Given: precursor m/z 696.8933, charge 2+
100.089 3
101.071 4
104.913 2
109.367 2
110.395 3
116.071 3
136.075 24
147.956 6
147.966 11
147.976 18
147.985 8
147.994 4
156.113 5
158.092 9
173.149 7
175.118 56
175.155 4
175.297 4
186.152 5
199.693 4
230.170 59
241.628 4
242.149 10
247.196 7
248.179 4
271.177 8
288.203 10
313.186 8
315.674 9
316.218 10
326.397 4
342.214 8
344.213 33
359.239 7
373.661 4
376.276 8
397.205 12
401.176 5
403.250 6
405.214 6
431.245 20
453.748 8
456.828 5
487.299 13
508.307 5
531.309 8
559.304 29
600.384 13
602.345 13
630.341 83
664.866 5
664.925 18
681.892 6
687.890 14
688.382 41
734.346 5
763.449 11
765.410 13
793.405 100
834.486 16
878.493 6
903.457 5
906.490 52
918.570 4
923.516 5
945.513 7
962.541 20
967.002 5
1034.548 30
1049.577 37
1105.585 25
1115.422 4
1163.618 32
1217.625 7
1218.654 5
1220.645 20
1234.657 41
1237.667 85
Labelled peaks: 175.118 y1, 288.203 y2, 359.239 y3, 487.299 y4, 600.384 y5, 763.449 y6, 834.486 y7, 962.541 y8, 1049.577 y9, 344.213 b1, 431.245 b2, 559.304 b3, 630.341 b4, 793.405 b5, 906.490 b6, 1034.548 b7, 1105.585 b8, 158.092 y1-NH3, 271.177 y2-NH3, 342.214 y3-NH3, 945.513 y8-NH3, 316.218 a1, 403.250 a2, 531.309 a3, 602.345 a4, 765.410 a5, 878.493 a6, 687.890 p-H2O^2, 688.382 p-NH3^2, 242.149 int IQ, 313.186 int IQA, 405.214 int YIQ, 101.071 immonium Q, 136.075 immonium Y, 230.170 whole tag
Leading candidate: (+229.16)-NSQAYIQAIR
Probability correct: 99%
Calculated monoisotopic mass: 1391.7724 Da; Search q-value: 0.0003; Residues the ladder does not order: none

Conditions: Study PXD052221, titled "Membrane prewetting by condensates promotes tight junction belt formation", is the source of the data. Biological source: Canis lupus familiaris. Experimental condition: strain: MDCK-II. Protease for the digest: trypsin. Instrument for these spectra: Orbitrap Fusion Lumos.